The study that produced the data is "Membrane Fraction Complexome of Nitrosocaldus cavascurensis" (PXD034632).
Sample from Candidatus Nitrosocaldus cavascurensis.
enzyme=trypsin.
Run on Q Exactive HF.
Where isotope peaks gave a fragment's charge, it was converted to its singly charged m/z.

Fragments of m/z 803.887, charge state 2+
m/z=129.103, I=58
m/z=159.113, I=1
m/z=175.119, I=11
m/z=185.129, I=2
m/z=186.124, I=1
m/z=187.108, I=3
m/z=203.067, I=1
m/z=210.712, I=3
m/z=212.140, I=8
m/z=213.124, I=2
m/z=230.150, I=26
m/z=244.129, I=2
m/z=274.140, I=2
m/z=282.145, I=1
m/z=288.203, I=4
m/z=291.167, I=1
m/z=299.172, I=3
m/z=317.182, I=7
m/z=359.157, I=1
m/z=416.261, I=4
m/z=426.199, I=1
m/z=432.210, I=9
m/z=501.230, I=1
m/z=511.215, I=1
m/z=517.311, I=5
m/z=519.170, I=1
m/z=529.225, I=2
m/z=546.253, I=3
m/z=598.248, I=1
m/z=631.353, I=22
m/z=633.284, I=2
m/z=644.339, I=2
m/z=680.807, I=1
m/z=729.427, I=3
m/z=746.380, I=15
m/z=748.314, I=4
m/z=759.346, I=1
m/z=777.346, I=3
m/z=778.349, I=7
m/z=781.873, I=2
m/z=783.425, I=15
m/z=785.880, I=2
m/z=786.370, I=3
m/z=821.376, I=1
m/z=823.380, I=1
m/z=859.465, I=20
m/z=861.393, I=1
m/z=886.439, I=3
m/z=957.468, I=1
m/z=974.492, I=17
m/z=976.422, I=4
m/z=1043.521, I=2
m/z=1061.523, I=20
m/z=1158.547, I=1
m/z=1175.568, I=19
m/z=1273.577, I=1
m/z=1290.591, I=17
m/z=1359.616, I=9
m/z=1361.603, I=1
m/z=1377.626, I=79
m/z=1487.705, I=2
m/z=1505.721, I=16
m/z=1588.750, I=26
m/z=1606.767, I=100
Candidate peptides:
#1 TKSDNSDLDNTQIR 0.99
Modified residues: none | Formula: C63H107N21O28 | Theoretical neutral mass: 1605.7594 Da | Intensity explained: 74% | Cleavages seen: 13 of 13 | From protein: Putative Surface associated S-layer protein (NCAV_0187, A0A2K5AP30) | Residues: 673-686 | Species: Candidatus Nitrosocaldus | Measured neutral mass: 1605.759 Da | Specificity: one end was not made by the enzyme
Peak annotations: 175.119 = y1, 203.067 = internal SD, 212.140 = b2-H2O, 213.124 = b2-NH3, 230.150 = b2, 288.203 = y2, 299.172 = b3-H2O, 317.182 = b3, 416.261 = y3, 432.210 = b4, 517.311 = y4, 529.225 = b5-NH3, 546.253 = b5, 631.353 = y5, 633.284 = b6, 680.807 = y12-NH3++, 746.380 = y6, 748.314 = b7, 859.465 = y7, 861.393 = b8, 957.468 = y8-NH3, 974.492 = y8, 976.422 = b9, 1043.521 = y9-H2O, 1061.523 = y9, 1158.547 = y10-NH3, 1175.568 = y10, 1273.577 = y11-NH3, 1290.591 = y11, 1359.616 = y12-H2O, 1377.626 = y12, 1487.705 = y13-H2O, 1505.721 = y13, 1606.767 = parent